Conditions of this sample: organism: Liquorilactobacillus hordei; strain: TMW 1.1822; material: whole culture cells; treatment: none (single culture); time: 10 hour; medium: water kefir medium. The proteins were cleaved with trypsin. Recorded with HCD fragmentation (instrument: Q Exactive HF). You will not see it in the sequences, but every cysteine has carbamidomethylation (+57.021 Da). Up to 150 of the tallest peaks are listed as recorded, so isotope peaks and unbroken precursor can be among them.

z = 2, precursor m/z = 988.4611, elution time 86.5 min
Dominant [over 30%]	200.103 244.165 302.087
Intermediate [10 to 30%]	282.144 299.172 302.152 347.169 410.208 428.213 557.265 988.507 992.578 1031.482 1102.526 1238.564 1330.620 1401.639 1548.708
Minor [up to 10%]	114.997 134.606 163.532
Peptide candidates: {"EVAQFANNAFYDQSFPK": "90%"}
Chemical formula: C91H126N22O28 | Calculated monoisotopic mass: 1974.9112 Da | Precursor mass error: -1.8 ppm | Intensity explained: 46% | Backbone bonds with an ion: 5 of 16 | Species: Liquorilactobacillus hordei | Neutral mass: 1974.908 Da
What each peak is: {"200.103": "int(AQ)", "244.165": "y2", "282.144": "b3-H2O", "299.172": "int(VAQ)", "347.169": "int(AQF)", "428.213": "b4", "1031.482": "y8", "1102.526": "y9", "1401.639": "y12", "1548.708": "y13"}